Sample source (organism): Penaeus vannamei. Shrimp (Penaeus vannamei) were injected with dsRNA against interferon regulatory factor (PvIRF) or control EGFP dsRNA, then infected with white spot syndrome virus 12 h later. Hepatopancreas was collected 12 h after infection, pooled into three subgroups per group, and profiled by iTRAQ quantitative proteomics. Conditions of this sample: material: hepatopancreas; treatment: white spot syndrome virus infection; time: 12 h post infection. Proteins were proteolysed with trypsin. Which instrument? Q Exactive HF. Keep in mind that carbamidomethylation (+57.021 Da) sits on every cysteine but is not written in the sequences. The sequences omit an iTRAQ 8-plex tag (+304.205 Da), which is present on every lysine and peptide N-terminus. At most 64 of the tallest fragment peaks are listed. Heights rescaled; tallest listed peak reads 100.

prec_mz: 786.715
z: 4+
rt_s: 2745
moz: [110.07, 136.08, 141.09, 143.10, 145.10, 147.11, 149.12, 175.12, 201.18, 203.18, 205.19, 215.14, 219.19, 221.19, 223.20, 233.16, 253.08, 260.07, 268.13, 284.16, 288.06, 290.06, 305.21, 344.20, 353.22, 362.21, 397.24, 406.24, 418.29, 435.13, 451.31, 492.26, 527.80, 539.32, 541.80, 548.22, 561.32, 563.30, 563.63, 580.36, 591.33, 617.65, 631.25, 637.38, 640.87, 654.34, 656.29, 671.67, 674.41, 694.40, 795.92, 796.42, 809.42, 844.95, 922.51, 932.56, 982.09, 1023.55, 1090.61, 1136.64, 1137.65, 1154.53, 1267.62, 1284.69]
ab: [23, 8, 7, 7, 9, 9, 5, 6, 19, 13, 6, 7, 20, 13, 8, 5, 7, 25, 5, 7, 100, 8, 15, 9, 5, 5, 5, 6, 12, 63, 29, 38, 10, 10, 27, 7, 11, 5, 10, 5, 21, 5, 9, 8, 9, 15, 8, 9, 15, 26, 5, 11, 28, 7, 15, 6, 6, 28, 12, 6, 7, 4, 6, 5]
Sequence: NAALHGDVVVVEIKPIDQWK
Posterior probability: 0.90
Other candidates: nothing close
Mods: only the fixed ones | Molecular formula: C123[13C]21H235N36[15N]3O38 | Theoretical neutral mass: 3142.8271 Da | Bonds covered: 9 of 19 | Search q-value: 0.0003 | Protein match: Putative DIS3-like exonuclease 2 isoform X2 (C7M84_021600, A0A423S9D1) | Protein positions: 12-31 | Observed mass: 3142.831 Da | Residues the ladder does not order: N1-A3, G6-D7, V11-K14, P15-W19
Peak identities: Imm-H (110.07), b(5)++ (406.24), y(1) (451.31), b(7)++ (492.26), b(8)++ (541.80), b(3) (561.32), b(9)++ (591.33), b(10)++ (640.87), b(4) (674.41), y(10)++ (932.56), y(11)++ (982.09), y(6) (1090.61)